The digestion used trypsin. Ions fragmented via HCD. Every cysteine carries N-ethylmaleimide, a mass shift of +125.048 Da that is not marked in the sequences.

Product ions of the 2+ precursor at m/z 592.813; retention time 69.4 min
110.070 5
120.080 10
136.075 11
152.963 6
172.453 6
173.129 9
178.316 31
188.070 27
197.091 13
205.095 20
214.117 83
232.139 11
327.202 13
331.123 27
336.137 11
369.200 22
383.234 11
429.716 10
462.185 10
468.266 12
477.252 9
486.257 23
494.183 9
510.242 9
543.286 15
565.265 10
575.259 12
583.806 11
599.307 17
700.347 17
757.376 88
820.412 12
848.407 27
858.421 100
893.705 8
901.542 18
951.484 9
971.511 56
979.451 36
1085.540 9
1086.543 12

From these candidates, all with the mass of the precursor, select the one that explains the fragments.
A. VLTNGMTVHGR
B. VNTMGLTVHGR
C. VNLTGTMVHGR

Answer: C, VNLTGTMVHGR.

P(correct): 0.99
Assigned peaks:
  858.421 y8+
  757.376 y7+
  214.117 b2+
  971.511 y9+
  486.257 y9++
  369.200 y3+
  599.307 y5+
  700.347 y6+
  543.286 y10++
  197.091 b2-NH3+
  327.202 b3+
  468.266 y4+
  583.806 p-H2O++
  232.139 y2+
  429.716 y8++
  477.252 b9++
  1085.540 y10+
  110.070 immonium H